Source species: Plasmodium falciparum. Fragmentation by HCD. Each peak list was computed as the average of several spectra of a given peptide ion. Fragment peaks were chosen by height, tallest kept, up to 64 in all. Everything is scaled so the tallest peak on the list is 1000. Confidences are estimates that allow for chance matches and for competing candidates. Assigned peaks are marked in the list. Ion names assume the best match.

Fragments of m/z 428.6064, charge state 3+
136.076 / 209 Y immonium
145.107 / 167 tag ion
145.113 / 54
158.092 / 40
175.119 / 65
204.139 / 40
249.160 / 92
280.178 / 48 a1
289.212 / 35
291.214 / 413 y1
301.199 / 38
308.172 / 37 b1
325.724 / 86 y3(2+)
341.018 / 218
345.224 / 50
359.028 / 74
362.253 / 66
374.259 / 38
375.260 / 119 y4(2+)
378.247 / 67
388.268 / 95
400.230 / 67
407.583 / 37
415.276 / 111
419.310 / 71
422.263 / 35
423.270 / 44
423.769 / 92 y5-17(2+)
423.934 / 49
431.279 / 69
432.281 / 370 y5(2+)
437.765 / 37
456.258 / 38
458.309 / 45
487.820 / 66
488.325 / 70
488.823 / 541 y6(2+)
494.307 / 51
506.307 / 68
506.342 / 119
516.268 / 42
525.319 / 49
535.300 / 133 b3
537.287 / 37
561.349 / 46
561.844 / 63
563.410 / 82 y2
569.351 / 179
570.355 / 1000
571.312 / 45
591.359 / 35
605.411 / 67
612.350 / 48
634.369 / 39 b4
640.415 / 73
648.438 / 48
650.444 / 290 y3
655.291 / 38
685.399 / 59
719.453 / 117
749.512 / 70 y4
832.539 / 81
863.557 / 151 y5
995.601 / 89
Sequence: [iTRAQ4plex]-YINVSK[iTRAQ4plex]K[iTRAQ4plex] 99%
Molecular formula: C51[13C]9H102N13[15N]3O14; Matched intensity: 41%; Bonds covered: 6 of 6; Residues the ladder does not order: none